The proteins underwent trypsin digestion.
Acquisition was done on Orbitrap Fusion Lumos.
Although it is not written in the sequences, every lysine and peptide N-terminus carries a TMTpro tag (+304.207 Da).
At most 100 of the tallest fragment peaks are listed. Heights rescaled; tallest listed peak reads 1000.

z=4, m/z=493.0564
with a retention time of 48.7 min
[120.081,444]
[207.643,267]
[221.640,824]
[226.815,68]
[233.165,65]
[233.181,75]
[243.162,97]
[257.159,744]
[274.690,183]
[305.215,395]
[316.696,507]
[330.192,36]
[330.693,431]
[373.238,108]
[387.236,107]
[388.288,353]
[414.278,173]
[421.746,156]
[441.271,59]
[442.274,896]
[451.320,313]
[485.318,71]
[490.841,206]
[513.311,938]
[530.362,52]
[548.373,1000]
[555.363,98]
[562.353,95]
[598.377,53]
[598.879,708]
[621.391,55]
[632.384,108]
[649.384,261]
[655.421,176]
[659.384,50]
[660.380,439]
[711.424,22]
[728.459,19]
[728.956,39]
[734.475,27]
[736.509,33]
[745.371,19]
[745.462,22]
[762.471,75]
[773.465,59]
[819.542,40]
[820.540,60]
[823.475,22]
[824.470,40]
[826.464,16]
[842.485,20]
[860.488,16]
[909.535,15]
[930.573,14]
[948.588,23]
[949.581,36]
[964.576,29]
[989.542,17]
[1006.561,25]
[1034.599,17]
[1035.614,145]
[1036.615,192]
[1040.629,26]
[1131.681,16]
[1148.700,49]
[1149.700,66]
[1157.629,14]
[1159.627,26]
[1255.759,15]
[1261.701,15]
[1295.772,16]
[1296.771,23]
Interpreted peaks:
- imm F, 120.081
- b1++, 221.640
- b2++, 257.159
- y2++, 274.690
- whole tag, 305.215
- b3++, 330.693
- b4++, 387.236
- a1+, 414.278
- b5-H2O++, 421.746
- b1+, 442.274
- y1+, 451.320
- a2+, 485.318
- y3++, 490.841
- b2+, 513.311
- y2-H2O+, 530.362
- y2+, 548.373
- y4++, 555.363
- EK internal, 562.353
- y5++, 598.879
- a3+, 632.384
- SEK internal, 649.384
- y6++, 655.421
- b3+, 660.380
- b7++, 711.424
- y7++, 728.956
- ISEK internal, 762.471
- b4+, 773.465
- b5-H2O+, 842.485
- b5+, 860.488
- b6+, 989.542
Peptide: HAFISEKPK, 99%
Molecular formula: C73[13C]21H152N16[15N]6O22
Calculated mass: 1968.1978 Da
Precursor error: -0.7 ppm
Intensity explained: 76%
Bonds covered: 8 of 8
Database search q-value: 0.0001
Precursor neutral mass: 1968.196 Da
Order taken from the database: none